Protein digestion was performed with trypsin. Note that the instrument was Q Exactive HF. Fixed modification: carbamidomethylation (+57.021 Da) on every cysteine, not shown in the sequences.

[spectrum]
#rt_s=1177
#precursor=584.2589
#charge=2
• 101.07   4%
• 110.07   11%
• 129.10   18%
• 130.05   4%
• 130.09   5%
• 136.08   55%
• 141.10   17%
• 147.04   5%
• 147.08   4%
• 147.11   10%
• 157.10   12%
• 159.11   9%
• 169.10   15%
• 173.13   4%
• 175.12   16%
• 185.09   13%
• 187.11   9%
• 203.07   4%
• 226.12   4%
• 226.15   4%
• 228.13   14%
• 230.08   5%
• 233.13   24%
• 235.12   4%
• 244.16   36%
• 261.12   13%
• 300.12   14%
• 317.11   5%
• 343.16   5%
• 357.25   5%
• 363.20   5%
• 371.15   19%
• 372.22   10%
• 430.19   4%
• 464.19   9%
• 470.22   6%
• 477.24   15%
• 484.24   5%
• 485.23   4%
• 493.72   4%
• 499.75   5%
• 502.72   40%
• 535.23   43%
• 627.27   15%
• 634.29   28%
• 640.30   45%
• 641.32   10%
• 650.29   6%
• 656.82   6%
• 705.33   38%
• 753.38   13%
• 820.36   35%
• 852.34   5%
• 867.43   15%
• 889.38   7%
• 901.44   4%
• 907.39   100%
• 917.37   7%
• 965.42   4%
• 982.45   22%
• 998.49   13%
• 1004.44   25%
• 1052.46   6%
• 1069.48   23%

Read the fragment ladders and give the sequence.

For the precursor at m/z 584.2589 in charge state 2+, the neutral mass is 1166.503 Da.

y series (read from the C-terminus; start 19.018, water plus a proton):
y1 175.12: +156.10 = R
y3 464.19: +289.07 = maybe C(+57.02) + E; order not shown
y4 535.23: +71.04 = A
y5 634.29: +99.06 = V
y6 705.33: +71.04 = A
y7 820.36: +115.03 = D
y8 907.39: +87.03 = S
y9 1004.44: +97.05 = P
Taking the last y ion from MH+ leaves 163.07 = Y

Result: YPSDAVA(289.07 Da)R, incomplete where a mass is shown.

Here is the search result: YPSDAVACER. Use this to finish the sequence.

289.07 Da is C(cam)E, whose residues add up to 289.073.
Total: 1166.503 Da calculated, 1166.503 Da from the precursor.

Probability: 99%
Annotated peaks: [(136.08, "immonium Y"), (157.10, "int(PS-CO)"), (175.12, "y1"), (185.09, "int(PS)"), (203.07, "int(SD)"), (233.13, "a2"), (261.12, "b2"), (300.12, "int(PSD)"), (371.15, "int(PSDA)"), (464.19, "y3"), (470.22, "int(PSDAV)"), (493.72, "y9-H2O^2+"), (502.72, "y9^2+"), (535.23, "y4"), (634.29, "y5"), (705.33, "y6"), (820.36, "y7"), (889.38, "y8-H2O"), (907.39, "y8"), (1004.44, "y9")]